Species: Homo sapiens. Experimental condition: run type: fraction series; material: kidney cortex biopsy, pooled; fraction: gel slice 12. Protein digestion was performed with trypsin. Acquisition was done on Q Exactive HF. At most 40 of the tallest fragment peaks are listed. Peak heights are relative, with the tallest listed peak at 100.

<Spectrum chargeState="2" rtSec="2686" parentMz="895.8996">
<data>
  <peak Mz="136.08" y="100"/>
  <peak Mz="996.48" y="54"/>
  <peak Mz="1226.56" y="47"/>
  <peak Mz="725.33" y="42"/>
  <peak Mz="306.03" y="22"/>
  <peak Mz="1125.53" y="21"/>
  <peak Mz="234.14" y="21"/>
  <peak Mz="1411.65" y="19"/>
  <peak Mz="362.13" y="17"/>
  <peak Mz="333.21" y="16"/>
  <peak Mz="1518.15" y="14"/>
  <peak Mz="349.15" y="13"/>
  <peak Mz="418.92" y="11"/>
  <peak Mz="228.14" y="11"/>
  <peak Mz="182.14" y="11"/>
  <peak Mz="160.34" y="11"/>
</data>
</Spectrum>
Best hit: ESYGQTETGLTC[Carbamidomethyl]MVSK
Estimated confidence: strong
Modified residues: carbamidomethylation on C12
Cleavages seen: 7 of 15
Protein match: Acyl-coenzyme A synthetase ACSM2A, mitochondrial (ACSM2A, Q08AH3)
Position in protein: 359-374
Precursor neutral mass: 1789.785 Da
Matched peaks: 234.14: y2; 333.21: y3; 725.33: y6; 996.48: y9; 1125.53: y10; 1226.56: y11; 1411.65: y13; 362.13: b3-H2O; 349.15: internal YGQ; 136.08: immonium Y